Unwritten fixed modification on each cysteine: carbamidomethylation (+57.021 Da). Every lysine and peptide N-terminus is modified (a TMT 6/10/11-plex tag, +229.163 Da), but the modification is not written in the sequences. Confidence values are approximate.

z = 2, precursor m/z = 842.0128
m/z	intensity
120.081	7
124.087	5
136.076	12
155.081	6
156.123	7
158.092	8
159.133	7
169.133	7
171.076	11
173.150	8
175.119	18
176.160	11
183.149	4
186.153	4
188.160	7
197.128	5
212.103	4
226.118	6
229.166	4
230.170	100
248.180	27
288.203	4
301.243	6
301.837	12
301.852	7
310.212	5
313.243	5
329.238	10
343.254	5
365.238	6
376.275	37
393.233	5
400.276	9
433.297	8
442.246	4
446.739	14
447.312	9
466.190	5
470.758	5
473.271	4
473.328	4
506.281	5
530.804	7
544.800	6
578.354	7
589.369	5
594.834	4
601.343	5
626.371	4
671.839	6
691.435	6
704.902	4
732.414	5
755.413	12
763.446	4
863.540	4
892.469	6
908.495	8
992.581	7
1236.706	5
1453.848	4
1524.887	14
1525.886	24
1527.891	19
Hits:
1) FEKELMAK (confidence 99%)
PTMs: only the fixed ones | Chemical formula: C69[13C]12H134N13[15N]3O19S | Matched intensity: 32% | Bonds covered: 6 of 7 | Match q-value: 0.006
Fragment matches: 230.17 cleaved tag | 376.28 y(1) | 447.31 y(2) | 992.58 b(4) | 578.35 y(3) | 120.08 Imm-F | 691.44 y(4) | 1236.71 b(6) | 506.28 b(2) | 589.37 y(6)^2 | 863.54 b(3)

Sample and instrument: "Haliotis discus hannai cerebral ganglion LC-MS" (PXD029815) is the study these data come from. Taxonomy: Haliotis discus hannai. Conditions of this sample: run type: fraction series; material: cerebral ganglion; time of day: 00:00 (group D) and 12:00 (group L) mixed in TMT set. The proteins underwent trypsin digestion. Tandem mass spectra were obtained on LTQ FT by means of HCD fragmentation.